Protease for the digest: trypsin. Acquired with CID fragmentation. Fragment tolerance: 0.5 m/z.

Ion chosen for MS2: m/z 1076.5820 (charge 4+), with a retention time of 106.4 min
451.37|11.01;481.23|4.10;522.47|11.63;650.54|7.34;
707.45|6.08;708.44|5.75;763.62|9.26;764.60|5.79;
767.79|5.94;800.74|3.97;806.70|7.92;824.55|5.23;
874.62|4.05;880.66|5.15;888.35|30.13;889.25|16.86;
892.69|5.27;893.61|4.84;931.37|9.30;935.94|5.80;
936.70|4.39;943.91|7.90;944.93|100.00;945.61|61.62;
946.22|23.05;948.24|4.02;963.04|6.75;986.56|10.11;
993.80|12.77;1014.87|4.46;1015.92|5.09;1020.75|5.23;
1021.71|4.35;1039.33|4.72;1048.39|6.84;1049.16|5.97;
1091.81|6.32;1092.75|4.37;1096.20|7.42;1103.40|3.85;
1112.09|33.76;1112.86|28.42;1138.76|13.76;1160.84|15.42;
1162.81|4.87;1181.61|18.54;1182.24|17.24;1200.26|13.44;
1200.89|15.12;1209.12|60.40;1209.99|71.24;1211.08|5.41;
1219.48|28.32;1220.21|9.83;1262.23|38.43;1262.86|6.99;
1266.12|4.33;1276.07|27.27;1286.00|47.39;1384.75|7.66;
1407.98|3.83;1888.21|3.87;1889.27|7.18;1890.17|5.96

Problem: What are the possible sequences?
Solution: (ac)-ATEHPEPPK(tmtpro)AELQLPPPPPPGHYGAWAAQELQAK(tmtpro) (confidence 0.99)

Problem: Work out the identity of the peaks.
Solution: y1 at 451.37, b4 at 481.23, y2 at 522.47, y3 at 650.54, b6 at 707.45, y4 at 763.62, y4 M+1 at 764.60, y5-H2O at 874.62, b13++ at 888.35, y5 at 892.69, b14++ at 944.93, y6 at 1020.75, y7 at 1091.81, y7 M+1 at 1092.75, y18++ at 1112.09, b18++ at 1138.76, y8 at 1162.81, y20++ at 1209.12, b14 at 1888.21

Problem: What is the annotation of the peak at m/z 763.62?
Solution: The peak at m/z 763.62 is assigned to y4, which represents the last 4 residues (LQAK), charge 1+.

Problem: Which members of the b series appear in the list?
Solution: b4, b6, b13, b14 and b18.